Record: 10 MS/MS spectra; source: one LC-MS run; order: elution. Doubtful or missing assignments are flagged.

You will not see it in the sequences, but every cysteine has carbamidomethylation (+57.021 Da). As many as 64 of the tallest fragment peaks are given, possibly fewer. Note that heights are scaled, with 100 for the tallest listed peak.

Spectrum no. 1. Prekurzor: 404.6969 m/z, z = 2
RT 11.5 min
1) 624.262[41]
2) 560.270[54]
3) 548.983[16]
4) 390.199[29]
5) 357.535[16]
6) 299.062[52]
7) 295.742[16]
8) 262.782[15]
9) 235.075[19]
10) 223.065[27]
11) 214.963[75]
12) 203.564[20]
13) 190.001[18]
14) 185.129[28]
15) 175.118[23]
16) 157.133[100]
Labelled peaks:
mz,ion
157.133,a2
185.129,b2
390.199,y4
560.270,y6-CH4SO
624.262,y6
Candidates:
#1 ALSM[+15.9949]GADK (90%)
Monoisotopic mass: 807.3797 Da | Source protein: Electron transfer flavoprotein subunit beta (etfB, P9WNG7) | Residues: 80-87

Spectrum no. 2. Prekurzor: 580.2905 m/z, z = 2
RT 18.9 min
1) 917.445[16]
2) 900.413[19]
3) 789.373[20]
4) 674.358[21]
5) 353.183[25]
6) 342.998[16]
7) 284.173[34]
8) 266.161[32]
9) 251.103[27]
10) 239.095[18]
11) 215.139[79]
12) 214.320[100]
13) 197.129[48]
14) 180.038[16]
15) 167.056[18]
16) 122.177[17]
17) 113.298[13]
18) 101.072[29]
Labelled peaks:
mz,ion
101.072,immonium Q
215.139,a2
266.161,y2-H2O
284.173,y2
353.183,b3-H2O
674.358,y6
789.373,y7
900.413,y8-NH3
917.445,y8
Candidates:
#1 EIQDGSFVHK (90%)
Monoisotopic mass: 1158.5669 Da | Source protein: Ketol-acid reductoisomerase (NADP(+)) (ilvC, P9WKJ7) | Residues: 282-291

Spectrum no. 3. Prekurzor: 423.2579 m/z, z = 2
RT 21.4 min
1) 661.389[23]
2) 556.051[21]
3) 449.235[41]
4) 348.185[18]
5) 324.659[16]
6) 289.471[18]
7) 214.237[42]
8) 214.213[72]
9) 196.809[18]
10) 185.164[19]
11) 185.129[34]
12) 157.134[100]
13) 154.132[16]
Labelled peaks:
mz,ion
157.134,a2
185.129,b2
348.185,y4
449.235,y5
661.389,y7
Candidates:
#1 AIVITGSGK (90%)
Monoisotopic mass: 844.5018 Da

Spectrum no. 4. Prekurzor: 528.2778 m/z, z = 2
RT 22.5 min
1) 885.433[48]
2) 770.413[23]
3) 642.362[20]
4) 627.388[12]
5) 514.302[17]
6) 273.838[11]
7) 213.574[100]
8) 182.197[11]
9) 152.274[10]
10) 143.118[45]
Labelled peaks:
mz,ion
143.118,a2
514.302,y4
642.362,y6
770.413,y8
885.433,y9
Candidates:
#1 AVDGAGAPIER (90%)
Monoisotopic mass: 1054.5407 Da | Source protein: 5-methyltetrahydropteroyltriglutamate--homocysteine methyltransferase (metE, P9WK07) | Residues: 174-184

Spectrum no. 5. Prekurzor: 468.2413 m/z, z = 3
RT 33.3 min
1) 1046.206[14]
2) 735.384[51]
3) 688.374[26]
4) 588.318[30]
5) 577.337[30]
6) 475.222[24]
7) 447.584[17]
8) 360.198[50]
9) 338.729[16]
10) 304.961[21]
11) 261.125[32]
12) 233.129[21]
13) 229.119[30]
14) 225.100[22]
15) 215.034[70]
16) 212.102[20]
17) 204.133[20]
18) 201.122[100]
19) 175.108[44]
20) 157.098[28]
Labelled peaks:
mz,ion
175.108,a2
360.198,y3
475.222,y4
588.318,y5
735.384,y6
Candidates:
#1 TTQISHFIDGQR (90%)
Monoisotopic mass: 1401.7001 Da

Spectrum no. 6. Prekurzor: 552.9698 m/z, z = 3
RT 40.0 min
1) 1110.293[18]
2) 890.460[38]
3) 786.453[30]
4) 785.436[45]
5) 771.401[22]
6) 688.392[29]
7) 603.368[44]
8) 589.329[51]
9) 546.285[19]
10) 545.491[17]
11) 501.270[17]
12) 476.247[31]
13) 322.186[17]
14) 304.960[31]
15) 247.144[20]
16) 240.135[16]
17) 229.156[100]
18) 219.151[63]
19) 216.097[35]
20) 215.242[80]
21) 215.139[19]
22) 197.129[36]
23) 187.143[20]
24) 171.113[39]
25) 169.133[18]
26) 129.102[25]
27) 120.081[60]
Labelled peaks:
mz,ion
120.081,immonium F
129.102,y1-H2O
219.151,a2
240.135,internal PAA
247.144,b2
476.247,y5
546.285,b5
589.329,y6
688.392,y7
785.436,y8
Candidates:
#1 FVAVEPAASPVLSGGQK (90%)
Monoisotopic mass: 1655.8883 Da | Source protein: O-acetylserine sulfhydrylase (cysK1, P9WP55) | Residues: 199-215

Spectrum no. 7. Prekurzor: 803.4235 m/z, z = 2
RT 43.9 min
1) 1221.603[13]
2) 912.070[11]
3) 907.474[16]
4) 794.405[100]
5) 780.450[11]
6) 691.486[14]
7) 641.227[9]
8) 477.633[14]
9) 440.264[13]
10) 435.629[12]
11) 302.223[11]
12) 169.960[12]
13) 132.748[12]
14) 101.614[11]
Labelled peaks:
mz,ion
440.264,y4
794.405,y7
907.474,y8
Candidates:
#1 ELAANSLLPPCPAPR (60%)
#2 something unlisted (40%)

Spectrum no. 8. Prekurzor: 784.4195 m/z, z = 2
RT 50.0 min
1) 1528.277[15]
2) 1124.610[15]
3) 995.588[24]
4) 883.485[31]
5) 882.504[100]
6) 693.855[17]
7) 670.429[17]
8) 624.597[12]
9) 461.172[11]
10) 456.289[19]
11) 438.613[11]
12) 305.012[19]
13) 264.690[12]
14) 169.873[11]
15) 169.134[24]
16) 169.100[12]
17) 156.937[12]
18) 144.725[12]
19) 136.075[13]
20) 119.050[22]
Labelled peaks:
mz,ion
169.100,b2-H2O
456.289,y4
670.429,y6
882.504,y8
995.588,y9
1124.610,y10
Candidates:
#1 VSADAELPDTLPAIR (90%)
Monoisotopic mass: 1566.8253 Da | Source protein: ESX-3 secretion system protein EccE3 (eccE3, P9WJE4) | Residues: 214-228

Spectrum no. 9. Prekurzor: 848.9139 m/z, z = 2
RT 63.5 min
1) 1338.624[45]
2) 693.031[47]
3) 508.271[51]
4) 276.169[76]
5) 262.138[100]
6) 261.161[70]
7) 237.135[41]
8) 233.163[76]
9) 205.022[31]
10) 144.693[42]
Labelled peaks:
mz,ion
233.163,a2
237.135,internal VH
261.161,b2
262.138,y2
508.271,y4
Candidates:
#1 FIVHADIYDDFVDK (60%)
#2 something unlisted (40%)

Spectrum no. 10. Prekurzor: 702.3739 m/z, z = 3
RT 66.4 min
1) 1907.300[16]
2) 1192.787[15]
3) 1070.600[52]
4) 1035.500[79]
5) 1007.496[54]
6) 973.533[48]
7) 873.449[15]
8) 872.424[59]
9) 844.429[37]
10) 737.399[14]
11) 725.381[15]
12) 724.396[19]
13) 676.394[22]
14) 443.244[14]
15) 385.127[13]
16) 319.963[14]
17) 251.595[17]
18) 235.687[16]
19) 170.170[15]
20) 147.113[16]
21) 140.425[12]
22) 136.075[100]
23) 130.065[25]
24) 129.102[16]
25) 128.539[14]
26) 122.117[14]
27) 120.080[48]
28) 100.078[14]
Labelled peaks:
mz,ion
120.080,immonium F
129.102,y1-H2O
136.075,immonium Y
147.113,y1
676.394,y6
725.381,b6
872.424,b7
1035.500,b8
1070.600,y10
Candidates:
#1 LDRPGWFYPPTVITDISK (90%)
Monoisotopic mass: 2104.0993 Da | Source protein: Succinate-semialdehyde dehydrogenase [NADP(+)] 1 (gabD1, P9WNX9) | Residues: 337-354

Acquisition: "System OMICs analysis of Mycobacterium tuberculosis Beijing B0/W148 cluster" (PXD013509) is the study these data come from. This sample is of Mycobacterium tuberculosis origin. Sample conditions: material: cells; medium: Middlebrook 7H9 with OADC; extract: whole-cell lysate, in-gel trypsin digest. Digestion enzyme: trypsin. Tandem mass spectra were obtained on Q Exactive.